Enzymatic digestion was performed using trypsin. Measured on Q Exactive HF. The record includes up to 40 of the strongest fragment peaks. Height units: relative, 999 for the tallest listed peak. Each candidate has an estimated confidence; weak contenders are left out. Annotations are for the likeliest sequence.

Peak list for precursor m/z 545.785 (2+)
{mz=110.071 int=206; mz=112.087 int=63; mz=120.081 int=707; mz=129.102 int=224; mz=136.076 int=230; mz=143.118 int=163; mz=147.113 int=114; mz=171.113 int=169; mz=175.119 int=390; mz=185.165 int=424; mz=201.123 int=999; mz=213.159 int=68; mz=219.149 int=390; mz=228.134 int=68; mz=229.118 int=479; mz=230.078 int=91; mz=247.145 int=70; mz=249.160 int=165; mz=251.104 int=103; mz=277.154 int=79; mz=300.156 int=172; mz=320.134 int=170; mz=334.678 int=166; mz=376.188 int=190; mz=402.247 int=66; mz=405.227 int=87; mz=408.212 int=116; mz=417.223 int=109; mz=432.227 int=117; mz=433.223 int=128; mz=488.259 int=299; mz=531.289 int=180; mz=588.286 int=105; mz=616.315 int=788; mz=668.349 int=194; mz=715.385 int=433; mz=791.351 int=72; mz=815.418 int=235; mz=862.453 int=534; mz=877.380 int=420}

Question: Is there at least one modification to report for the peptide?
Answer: The answer is no.

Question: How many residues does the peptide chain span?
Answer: The peptide has 9 residues.

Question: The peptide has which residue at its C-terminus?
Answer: Arginine (R)

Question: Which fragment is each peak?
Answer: immonium R-NH3 at 112.087; immonium F at 120.081; y1 at 175.119; a2 at 201.123; int. FV-CO at 219.149; int. VQ at 228.134; b2 at 229.118; int. FV at 247.145; b3 at 376.188; y3 at 417.223; y4 at 488.259; y5 at 616.315; y6 at 715.385; y7 at 862.453

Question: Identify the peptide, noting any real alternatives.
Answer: DIFVQAQNR [0.99]

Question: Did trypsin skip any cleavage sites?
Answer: The peptide contains none.